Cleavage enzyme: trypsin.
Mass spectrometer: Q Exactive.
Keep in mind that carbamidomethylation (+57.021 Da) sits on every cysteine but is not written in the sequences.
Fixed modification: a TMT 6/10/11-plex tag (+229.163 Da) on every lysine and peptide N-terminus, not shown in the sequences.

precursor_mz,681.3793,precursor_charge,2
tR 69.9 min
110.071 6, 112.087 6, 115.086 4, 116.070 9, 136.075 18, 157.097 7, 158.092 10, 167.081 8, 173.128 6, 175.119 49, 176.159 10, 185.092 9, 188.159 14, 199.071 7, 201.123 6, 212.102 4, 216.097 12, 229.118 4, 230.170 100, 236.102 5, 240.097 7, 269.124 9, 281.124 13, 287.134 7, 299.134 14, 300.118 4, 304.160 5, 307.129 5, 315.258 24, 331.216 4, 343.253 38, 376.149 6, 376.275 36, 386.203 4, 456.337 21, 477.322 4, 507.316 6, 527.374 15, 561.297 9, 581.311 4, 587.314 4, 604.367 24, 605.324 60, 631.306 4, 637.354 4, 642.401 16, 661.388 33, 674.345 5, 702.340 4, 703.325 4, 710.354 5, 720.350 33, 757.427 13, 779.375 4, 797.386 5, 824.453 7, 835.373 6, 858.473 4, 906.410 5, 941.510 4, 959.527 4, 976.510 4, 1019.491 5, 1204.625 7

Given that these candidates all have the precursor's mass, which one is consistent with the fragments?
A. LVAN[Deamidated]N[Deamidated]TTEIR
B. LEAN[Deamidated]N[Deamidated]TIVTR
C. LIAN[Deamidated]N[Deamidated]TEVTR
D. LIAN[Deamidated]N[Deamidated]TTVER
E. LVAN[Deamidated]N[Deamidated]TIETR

D (LIAN[Deamidated]N[Deamidated]TTVER).

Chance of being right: 99%
Ions assigned:
175.12: y1
304.16: y2
605.32: y5
720.35: y6
835.37: y7
906.41: y8
1019.49: y9
343.25: b1
456.34: b2
527.37: b3
642.40: b4
757.43: b5
858.47: b6
959.53: b7
158.09: y1-17
287.13: y2-17
386.20: y3-17
587.31: y5-18
702.34: y6-18
703.33: y6-17
941.51: b7-18
315.26: a1
173.13: int(TV-28)
201.12: int(TV)
229.12: int(VE)
112.09: imm(R-17)
230.17: intact tag